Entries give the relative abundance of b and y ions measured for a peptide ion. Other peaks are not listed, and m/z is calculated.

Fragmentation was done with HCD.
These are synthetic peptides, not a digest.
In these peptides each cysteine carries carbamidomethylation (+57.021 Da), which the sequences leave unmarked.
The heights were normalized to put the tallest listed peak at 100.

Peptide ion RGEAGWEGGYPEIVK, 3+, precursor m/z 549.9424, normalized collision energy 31
```text
- 147.113 <29> = y1
- 246.181 <6> = y2
- 293.184 <13> = y5++
- 329.159 <7> = b6++
- 343.172 <5> = b3
- 359.265 <9> = y3
- 374.716 <6> = y6++
- 393.680 <7> = b7++
- 403.226 <1> = y7++
- 414.210 <10> = b4
- 471.231 <100> = b5
- 488.308 <6> = y4
- 585.361 <58> = y5
- 657.310 <85> = b6
- 746.359 <8> = y14++
- 748.424 <22> = y6
- 786.353 <21> = b7
- 805.445 <26> = y7
- 843.374 <4> = b8
- 862.467 <89> = y8
- 900.396 <25> = b9
- 991.509 <18> = y9
- 1063.459 <1> = b10
- 1289.555 <4> = b12
```

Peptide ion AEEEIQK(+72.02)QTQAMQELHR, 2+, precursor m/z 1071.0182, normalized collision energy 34
```text
- 175.119 <50> = y1
- 201.087 <49> = b2
- 312.178 <32> = y2
- 330.130 <33> = b3
- 425.262 <29> = y3
- 459.172 <65> = b4
- 554.305 <16> = y4
- 572.256 <17> = b5
- 682.363 <22> = y5
- 813.404 <31> = y6
- 884.441 <47> = y7
- 900.431 <8> = b7
- 1012.499 <36> = y8
- 1028.490 <33> = b8
- 1113.547 <100> = y9
- 1241.606 <91> = y10
- 1441.722 <68> = y11
- 1569.780 <50> = y12
- 1682.864 <5> = y13
```

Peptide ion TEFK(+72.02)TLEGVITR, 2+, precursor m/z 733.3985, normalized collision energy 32
```text
- 175.119 <65> = y1
- 231.098 <100> = b2
- 276.167 <27> = y2
- 378.166 <17> = b3
- 389.251 <16> = y3
- 394.237 <2> = y7++
- 488.319 <7> = y4
- 539.277 <1> = b9++
- 545.341 <14> = y5
- 578.282 <13> = b4
- 674.383 <35> = y6
- 787.467 <10> = y7
- 888.515 <50> = y8
- 921.456 <3> = b7
```

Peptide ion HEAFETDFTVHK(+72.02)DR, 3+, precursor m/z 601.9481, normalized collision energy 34
```text
- 175.119 <64> = y1
- 267.109 <53> = b2
- 290.146 <14> = y2
- 314.164 <51> = y4++
- 338.146 <11> = b3
- 363.698 <10> = y5++
- 414.222 <6> = y6++
- 485.214 <15> = b4
- 487.756 <12> = y7++
- 490.262 <49> = y3
- 539.727 <4> = b9++
- 545.270 <3> = y8++
- 595.794 <11> = y9++
- 614.257 <20> = b5
- 627.321 <100> = y4
- 660.315 <4> = y10++
- 715.305 <8> = b6
- 726.389 <46> = y5
- 733.849 <7> = y11++
- 769.368 <10> = y12++
- 827.437 <52> = y6
- 830.332 <49> = b7
- 833.889 <3> = y13++
- 974.505 <23> = y7
- 977.400 <13> = b8
- 1078.448 <7> = b9
- 1089.532 <25> = y8
- 1177.516 <6> = b10
- 1190.580 <25> = y9
- 1319.623 <11> = y10
```

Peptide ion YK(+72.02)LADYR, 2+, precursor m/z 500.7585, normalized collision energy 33
```text
- 175.119 <19> = y1
- 319.169 <1> = y5++
- 338.182 <100> = y2
- 364.187 <28> = b2
- 419.227 <2> = y6++
- 453.209 <6> = y3
- 477.271 <5> = b3
- 524.246 <23> = y4
- 637.330 <88> = y5
- 826.398 <1> = b6
- 837.446 <24> = y6
```

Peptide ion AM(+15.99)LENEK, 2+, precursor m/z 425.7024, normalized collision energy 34
```text
- 147.113 <37> = y1
- 219.080 <24> = b2
- 276.155 <12> = y2
- 390.198 <52> = y3
- 519.241 <35> = y4
- 632.325 <100> = y5
```

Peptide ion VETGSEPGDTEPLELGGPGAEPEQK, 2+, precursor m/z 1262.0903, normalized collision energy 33
```text
- 229.118 <15> = b2
- 275.171 <17> = y2
- 501.267 <100> = y4
- 603.262 <11> = b6
- 630.309 <15> = y5
- 701.346 <5> = y6
- 855.421 <40> = y8
- 912.437 <21> = y18++
- 912.442 <21> = y9
- 960.963 <7> = y19++
- 969.464 <62> = y10
- 1082.548 <32> = y11
- 1211.590 <13> = y12
- 1324.674 <7> = y13
- 1421.727 <62> = y14
- 1920.919 <16> = y19
```

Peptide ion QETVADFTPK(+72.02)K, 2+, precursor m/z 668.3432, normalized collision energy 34
```text
- 147.113 <16> = y1
- 258.108 <15> = b2
- 347.229 <12> = y2
- 359.156 <8> = b3
- 444.282 <100> = y3
- 545.329 <14> = y4
- 595.290 <12> = b10++
- 692.398 <11> = y5
- 807.425 <17> = y6
- 878.462 <43> = y7
- 977.530 <8> = y8
- 1078.578 <16> = y9
- 1189.573 <10> = b10
- 1207.620 <2> = y10
```

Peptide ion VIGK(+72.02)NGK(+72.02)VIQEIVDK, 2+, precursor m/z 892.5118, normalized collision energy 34
```text
- 147.113 <58> = y1
- 213.160 <47> = b2
- 262.140 <89> = y2
- 270.181 <9> = b3
- 361.208 <63> = y3
- 470.297 <24> = b4
- 474.292 <58> = y4
- 584.340 <20> = b5
- 603.335 <40> = y5
- 731.393 <71> = y6
- 841.478 <21> = b7
- 844.477 <87> = y7
- 940.546 <17> = b8
- 943.546 <88> = y8
- 1053.630 <10> = b9
- 1143.662 <57> = y9
- 1200.683 <63> = y10
- 1314.726 <100> = y11
- 1571.864 <42> = y13
```

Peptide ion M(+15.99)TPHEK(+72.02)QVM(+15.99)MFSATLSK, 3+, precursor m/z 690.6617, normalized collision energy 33
```text
- 147.113 <53> = y1
- 234.145 <50> = y2
- 249.090 <31> = b2
- 347.229 <24> = y3
- 406.684 <21> = b6++
- 448.277 <29> = y4
- 470.713 <68> = b7++
- 483.202 <12> = b4
- 516.249 <11> = y9++
- 519.314 <25> = y5
- 520.247 <34> = b8++
- 593.765 <24> = b9++
- 606.346 <85> = y6
- 612.245 <15> = b5
- 753.414 <98> = y7
- 812.361 <58> = b6
- 884.455 <100> = y8
- 911.447 <8> = y15++
- 940.419 <84> = b7
- 1031.490 <52> = y9
- 1039.488 <39> = b8
- 1130.558 <11> = y10
- 1186.523 <14> = b9
```